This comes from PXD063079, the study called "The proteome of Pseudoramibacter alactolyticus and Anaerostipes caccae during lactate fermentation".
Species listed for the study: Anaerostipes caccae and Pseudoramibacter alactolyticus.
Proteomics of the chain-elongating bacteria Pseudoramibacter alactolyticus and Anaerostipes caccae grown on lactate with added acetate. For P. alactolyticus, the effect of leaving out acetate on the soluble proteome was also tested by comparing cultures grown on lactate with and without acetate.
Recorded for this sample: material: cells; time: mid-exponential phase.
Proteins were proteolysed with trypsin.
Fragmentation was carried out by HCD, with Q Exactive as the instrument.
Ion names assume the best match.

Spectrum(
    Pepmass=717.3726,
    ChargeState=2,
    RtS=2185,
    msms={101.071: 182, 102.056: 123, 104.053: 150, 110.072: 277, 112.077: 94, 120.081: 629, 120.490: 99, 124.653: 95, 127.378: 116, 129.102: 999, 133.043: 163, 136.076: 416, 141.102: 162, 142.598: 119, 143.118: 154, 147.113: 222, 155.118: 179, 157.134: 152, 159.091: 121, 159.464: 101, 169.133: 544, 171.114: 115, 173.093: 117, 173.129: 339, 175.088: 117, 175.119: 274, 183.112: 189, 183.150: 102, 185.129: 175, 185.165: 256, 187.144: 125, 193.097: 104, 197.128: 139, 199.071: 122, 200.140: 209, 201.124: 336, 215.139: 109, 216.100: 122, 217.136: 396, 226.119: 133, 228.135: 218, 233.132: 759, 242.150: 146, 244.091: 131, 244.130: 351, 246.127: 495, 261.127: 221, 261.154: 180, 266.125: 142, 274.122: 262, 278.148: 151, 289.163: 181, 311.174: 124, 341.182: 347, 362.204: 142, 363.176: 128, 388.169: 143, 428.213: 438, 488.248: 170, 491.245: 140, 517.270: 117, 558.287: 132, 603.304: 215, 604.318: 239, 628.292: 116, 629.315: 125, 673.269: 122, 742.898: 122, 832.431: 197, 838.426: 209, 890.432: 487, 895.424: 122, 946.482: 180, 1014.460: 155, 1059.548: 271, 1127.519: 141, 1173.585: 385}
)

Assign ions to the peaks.
147.113 y1
261.154 y2
362.204 y3
491.245 y4
604.318 y5
832.431 y7
946.482 y8
1059.548 y9
261.127 b2
488.248 b4
1173.585 b10
129.102 y1-H2O
244.130 y2-NH3
197.128 b2-CH4SO
233.132 a2
102.056 imm. E
104.053 imm. M

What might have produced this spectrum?
  M(+15.99)ININEVIETNK (99%)

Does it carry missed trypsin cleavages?
Count: 0.

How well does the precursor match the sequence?
Referenced to the computed m/z of 717.3689, the error is +5.2 ppm.

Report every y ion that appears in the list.
y1, y2, y3, y4, y5, y7, y8 and y9.

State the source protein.
UPF0210 protein ANACAC_01812 (ANACAC_01812, B0ME19, Anaerostipes caccae), residues 1 to 12.